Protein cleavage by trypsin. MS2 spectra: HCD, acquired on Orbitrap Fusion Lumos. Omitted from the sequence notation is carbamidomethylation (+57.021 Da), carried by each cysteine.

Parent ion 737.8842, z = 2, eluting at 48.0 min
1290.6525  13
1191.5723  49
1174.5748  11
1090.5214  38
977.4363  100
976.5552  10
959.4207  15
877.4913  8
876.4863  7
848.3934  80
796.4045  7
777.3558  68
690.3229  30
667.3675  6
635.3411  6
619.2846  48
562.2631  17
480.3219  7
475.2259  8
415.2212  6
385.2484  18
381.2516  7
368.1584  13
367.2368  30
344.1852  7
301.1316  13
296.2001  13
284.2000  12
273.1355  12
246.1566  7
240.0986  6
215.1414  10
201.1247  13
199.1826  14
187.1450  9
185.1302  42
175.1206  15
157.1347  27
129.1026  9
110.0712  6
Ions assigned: 175.1206 = y1+ +R, 475.2259 = y4+ +GNE, 562.2631 = y5+ +S, 619.2846 = y6+ +G, 690.3229 = y7+ +A, 777.3558 = y8+ +S, 848.3934 = y9+ +A, 977.4363 = y10+ +E, 1090.5214 = y11+ +L, 1191.5723 = y12+ +T, 185.1302 = b2+ +AI, 284.2000 = b3+ +V, 385.2484 = b4+ +T, 959.4207 = y10-H2O+, 367.2368 = b4-H2O+, 480.3219 = b5-H2O+, 157.1347 = a2+, 187.1450 = int TL-CO, 201.1247 = int VT, 215.1414 = int TL, 344.1852 = int TLE, 415.2212 = int TLEA
Ranking:
  AIVTLEASAGSGNER | firm
Calculated monoisotopic mass: 1473.7423 Da
Precursor error: +7.8 ppm
Backbone bonds with an ion: 11 of 14
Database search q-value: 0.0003